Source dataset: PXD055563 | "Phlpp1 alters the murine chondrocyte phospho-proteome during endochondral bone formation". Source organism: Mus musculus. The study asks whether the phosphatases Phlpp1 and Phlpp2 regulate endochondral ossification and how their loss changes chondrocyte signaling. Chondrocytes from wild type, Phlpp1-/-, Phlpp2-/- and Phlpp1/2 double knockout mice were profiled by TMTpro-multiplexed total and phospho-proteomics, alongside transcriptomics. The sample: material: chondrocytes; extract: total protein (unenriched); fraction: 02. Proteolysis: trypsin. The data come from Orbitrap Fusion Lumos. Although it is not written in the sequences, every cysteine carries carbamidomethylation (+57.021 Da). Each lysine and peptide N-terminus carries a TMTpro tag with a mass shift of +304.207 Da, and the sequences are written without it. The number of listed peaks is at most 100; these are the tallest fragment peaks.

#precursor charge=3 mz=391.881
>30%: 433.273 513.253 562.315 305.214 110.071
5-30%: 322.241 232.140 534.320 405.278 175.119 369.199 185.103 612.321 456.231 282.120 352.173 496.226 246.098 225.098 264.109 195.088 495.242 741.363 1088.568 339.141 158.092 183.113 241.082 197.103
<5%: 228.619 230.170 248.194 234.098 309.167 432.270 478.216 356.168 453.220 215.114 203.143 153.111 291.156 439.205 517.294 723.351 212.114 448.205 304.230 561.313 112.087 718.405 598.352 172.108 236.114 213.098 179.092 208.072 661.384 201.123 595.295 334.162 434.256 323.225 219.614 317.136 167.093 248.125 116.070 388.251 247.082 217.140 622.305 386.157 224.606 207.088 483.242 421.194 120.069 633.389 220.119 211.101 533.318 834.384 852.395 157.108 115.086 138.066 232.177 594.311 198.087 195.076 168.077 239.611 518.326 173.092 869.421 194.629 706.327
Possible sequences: {"QEVGSHGR": "99%"}
PTMs: only the fixed ones | Molecular formula: C42[13C]7H81N15[15N]2O16 | Backbone bonds with an ion: 7 of 7 | Source protein: Serine--tRNA ligase, cytoplasmic (Sars1, P26638) | Organism: Mus musculus | Precursor neutral mass: 1172.621 Da | Residues the ladder does not order: none
Peak assignments:
- 433.273: b1
- 513.253: y5
- 562.315: b2
- 305.214: cleaved tag
- 110.071: immonium H
- 232.140: y2
- 534.320: a2
- 405.278: a1
- 175.119: y1
- 369.199: y3
- 185.103: y3(2+)
- 612.321: y6
- 456.231: y4
- 282.120: int. GSH
- 352.173: y3-NH3
- 496.226: y5-NH3
- 225.098: int. SH
- 264.109: int. GSH-H2O
- 195.088: int. HG
- 495.242: y5-H2O
- 741.363: y7
- 339.141: int. GSHG
- 158.092: y1-NH3
- 197.103: int. SH-CO
- 228.619: y4(2+)
- 215.114: y2-NH3
- 439.205: y4-NH3
- 723.351: y7-H2O
- 112.087: immonium R-NH3
- 718.405: b4
- 661.384: b3
- 595.295: y6-NH3
- 219.614: y4-H2O(2+)
- 167.093: int. HG-CO
- 248.125: y5-H2O(2+)
- 207.088: int. SH-H2O
- 633.389: a3
- 157.108: y1-H2O
- 594.311: y6-H2O